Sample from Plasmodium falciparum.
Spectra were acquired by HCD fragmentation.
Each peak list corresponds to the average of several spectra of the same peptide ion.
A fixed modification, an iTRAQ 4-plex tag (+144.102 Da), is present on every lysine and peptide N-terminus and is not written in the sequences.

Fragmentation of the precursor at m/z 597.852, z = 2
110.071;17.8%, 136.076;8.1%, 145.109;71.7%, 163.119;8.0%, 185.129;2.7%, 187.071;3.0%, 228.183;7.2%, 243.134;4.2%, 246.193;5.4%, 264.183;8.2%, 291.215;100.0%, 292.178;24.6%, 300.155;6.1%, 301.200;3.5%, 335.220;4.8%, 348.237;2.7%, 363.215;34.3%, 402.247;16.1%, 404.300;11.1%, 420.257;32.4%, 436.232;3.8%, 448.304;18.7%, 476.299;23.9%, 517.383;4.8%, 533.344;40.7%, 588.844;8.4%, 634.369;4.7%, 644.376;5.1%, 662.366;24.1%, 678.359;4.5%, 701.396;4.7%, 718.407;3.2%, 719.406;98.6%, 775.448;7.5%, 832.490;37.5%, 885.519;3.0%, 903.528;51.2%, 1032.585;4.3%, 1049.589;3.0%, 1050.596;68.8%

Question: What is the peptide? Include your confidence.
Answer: FAIGELEK, confident, 99%

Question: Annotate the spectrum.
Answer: 145.109 intact tag, 185.129 internal-AI, 187.071 internal-GE, 243.134 internal-EL, 264.183 a1, 291.215 y1, 292.178 b1, 300.155 internal-IGE, 335.220 a2, 363.215 b2, 402.247 y2-H2O, 420.257 y2, 448.304 a3, 476.299 b3, 533.344 y3, 588.844 p-H2O++, 634.369 a5, 644.376 y4-H2O, 662.366 b5, 701.396 y5-H2O, 719.406 y5, 775.448 b6, 832.490 y6, 885.519 y7-H2O, 903.528 y7

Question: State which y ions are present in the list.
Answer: y1, y2, y3, y5, y6 and y7.

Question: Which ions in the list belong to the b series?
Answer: b1, b2, b3, b5 and b6.

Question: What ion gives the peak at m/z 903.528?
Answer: Assignment for m/z 903.528: y7, i.e. the last 7 residues (AIGELEK), charge 1+.